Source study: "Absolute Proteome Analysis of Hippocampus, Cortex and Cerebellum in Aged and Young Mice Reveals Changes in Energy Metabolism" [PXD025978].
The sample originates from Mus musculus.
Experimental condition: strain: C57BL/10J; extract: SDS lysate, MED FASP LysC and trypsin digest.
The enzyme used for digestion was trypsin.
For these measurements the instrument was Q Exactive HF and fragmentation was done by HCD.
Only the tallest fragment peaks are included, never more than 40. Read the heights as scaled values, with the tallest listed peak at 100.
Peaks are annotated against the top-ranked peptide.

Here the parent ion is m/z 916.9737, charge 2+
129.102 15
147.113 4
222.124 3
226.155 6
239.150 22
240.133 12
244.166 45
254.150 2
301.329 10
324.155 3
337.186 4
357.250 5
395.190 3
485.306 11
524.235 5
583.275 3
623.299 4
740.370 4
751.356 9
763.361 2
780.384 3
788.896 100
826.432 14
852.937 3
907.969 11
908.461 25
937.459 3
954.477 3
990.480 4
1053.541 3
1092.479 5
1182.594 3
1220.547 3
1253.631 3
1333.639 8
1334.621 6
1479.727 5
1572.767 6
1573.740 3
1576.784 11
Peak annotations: 147.113 is y1+; 244.166 is y2+; 357.250 is y3+; 485.306 is y5+; 826.432 is y8+; 954.477 is y9+; 1053.541 is y10+; 1182.594 is y11+; 1253.631 is y12+; 1479.727 is y14+; 740.370 is y14++; 1576.784 is y15+; 788.896 is y15++; 852.937 is y16++; 780.384 is b7+; 129.102 is y1-H2O+; 226.155 is y2-H2O+; 937.459 is y9-NH3+; 239.150 is b2-H2O+; 240.133 is b2-NH3+; 337.186 is b3-NH3+; 763.361 is b7-NH3+; 990.480 is b9-NH3+; 1572.767 is b15-NH3+; 907.969 is p-H2O++; 908.461 is p-NH3++; 324.155 is int(PPE); 395.190 is int(PPEA); 524.235 is int(PPEAE); 623.299 is int(PPEAEV)
First choice: QKPPEAEVQPEDGALPK
Conf.: 99%
Lower-ranked matches: -
Modifications: none
Monoisotopic mass: 1831.9316 Da
Error: +0.7 ppm
Explained intensity: 87%
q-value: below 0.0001
Protein's organism: Mus musculus
Residues whose order the peaks leave open: P4-E5, P10-D12, G13-A14